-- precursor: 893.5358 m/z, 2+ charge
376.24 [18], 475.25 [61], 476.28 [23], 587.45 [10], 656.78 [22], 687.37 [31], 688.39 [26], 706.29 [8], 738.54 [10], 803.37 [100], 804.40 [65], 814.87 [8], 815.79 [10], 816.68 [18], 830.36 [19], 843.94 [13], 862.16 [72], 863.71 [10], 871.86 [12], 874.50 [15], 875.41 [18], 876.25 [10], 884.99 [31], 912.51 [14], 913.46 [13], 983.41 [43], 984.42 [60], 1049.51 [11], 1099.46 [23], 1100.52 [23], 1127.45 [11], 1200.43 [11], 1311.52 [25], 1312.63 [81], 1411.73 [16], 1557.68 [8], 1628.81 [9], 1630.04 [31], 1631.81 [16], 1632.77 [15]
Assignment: (+229.16)-K(+229.16)TDAPQPDVK(+229.16)
Certainty: secure, 99%
Competing matches: none in contention
Calculated monoisotopic mass: 1785.0605 Da
Mass error: -1.9 ppm
Share of listed intensity explained: 45%
Bond coverage: 7 of 9
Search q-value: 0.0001
Protein match: Calnexin (Canx, P35564)
Organism: Mus musculus
Residues the ladder does not order: P5-Q6, P7-D8
Annotated peaks: 376.24: y1, 475.25: y2, 476.28: y2 iso1, 587.45: b1, 687.37: y4, 688.39: b2, 706.29: b9²⁺, 803.37: b3, 804.40: b3 iso1, 874.50: b4, 912.51: y6, 983.41: y7, 1099.46: b6, 1311.52: b8

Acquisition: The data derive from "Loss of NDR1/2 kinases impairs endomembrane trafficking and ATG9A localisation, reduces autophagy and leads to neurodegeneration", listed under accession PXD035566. The sample derives from Mus musculus. Sample conditions: strain: C57BL/6J background; material: hippocampus; time: postnatal day 20; extract: total proteome (phospho-enrichment flow-through), high-pH reversed-phase fraction; tmt mix: 5 control and 5 Ndr1/2 double knockout hippocampi; fraction: high-pH fraction 4. Proteolysis was carried out with trypsin. The spectra come from Orbitrap Eclipse, and fragmentation was by CID. Fragments were measured at unit resolution, so match them within 0.5 m/z.